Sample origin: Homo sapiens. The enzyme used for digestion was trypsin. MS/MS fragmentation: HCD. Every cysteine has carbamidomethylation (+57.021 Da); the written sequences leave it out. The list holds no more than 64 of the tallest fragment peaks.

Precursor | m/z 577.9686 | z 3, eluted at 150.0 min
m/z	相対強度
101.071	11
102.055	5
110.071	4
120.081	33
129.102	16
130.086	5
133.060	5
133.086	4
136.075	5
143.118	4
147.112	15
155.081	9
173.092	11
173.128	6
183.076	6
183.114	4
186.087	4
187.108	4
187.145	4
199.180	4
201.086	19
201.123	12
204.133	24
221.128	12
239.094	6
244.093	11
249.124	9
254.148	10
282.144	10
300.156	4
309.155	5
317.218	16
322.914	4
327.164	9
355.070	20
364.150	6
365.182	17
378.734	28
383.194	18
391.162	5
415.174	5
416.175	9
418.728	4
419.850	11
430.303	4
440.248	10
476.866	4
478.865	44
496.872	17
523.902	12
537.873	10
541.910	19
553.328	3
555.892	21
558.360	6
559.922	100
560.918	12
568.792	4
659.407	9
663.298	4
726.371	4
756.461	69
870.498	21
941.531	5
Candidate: EAVTFDQANPTQILGK [near certain]
Monoisotopic mass: 1730.8839 Da
Protein: Phospholipase A-2-activating protein (PLAA, Q9Y263)
Position in protein: 539-554
Observed mass: 1730.884 Da
Order taken from the database: E1-A2, T4-D6
Matched peaks: y(7) at 756.46; imm. F at 120.08; y(7)^2+ at 378.73; y(2) at 204.13; y(8) at 870.50; b(2) at 201.09; b(4)-H2O at 383.19; y(3) at 317.22; y(1)-H2O at 129.10; y(1) at 147.11; a(2) at 173.09; imm. Q at 101.07; b(3)-H2O at 282.14; int. PTQI at 440.25; int. PTQ at 327.16; y(6) at 659.41; b(2)-H2O at 183.08; y(5) at 558.36; int. TFD at 364.15; a(1) at 102.06; int. FDQ at 391.16; y(1)-NH3 at 130.09; int. PTQ-H2O at 309.16; y(9) at 941.53; b(3) at 300.16; y(2)-NH3 at 187.11; b(6) at 663.30; y(4) at 430.30